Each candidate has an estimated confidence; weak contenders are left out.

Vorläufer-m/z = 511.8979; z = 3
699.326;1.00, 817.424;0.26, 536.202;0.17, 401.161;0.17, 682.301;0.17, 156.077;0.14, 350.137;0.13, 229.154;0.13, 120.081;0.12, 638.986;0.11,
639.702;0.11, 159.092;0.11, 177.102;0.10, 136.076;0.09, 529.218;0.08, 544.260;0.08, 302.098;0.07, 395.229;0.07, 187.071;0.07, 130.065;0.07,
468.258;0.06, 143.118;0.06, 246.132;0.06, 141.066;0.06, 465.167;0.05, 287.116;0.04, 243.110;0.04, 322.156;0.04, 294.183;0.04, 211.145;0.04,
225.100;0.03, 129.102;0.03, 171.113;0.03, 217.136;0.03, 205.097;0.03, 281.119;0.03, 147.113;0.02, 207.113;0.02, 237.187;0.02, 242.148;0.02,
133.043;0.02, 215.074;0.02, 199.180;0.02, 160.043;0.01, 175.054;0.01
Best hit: ADGEYWLGLQNMH (prob. 0.99)
Theoretical neutral mass: 1532.6718 Da | Explained intensity: 59% | Cleavages seen: 7 of 12 | Protein match: Microfibril-associated glycoprotein 4 (MFAP4, P55083) | Protein's organism: Homo sapiens | Measured neutral mass: 1532.672 Da | Peptide ends: one end was not made by the enzyme | Stretches of unproven order: A1-D2, G3-Y5, W6-L7, G8-L9
Assigned peaks: 136.076 (Imm-Y), 143.118 (int LG-CO), 156.077 (y1), 159.092 (Imm-W), 171.113 (int LG), 187.071 (b2), 242.148 (int LQ), 243.110 (int QN), 287.116 (y2), 302.098 (int DGE), 350.137 (int GEY), 401.161 (y3), 529.218 (y4), 536.202 (b5), 682.301 (y6-NH3), 699.326 (y6)

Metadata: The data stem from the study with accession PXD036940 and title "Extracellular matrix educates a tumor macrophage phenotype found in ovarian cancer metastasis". The origin of the sample is Homo sapiens. Sample details: clinical group: ovarian cancer metastasis; extract: ECM enrichment, urea solubilization, trypsin digest. The proteins underwent trypsin digestion. The peptides were measured on Q Exactive.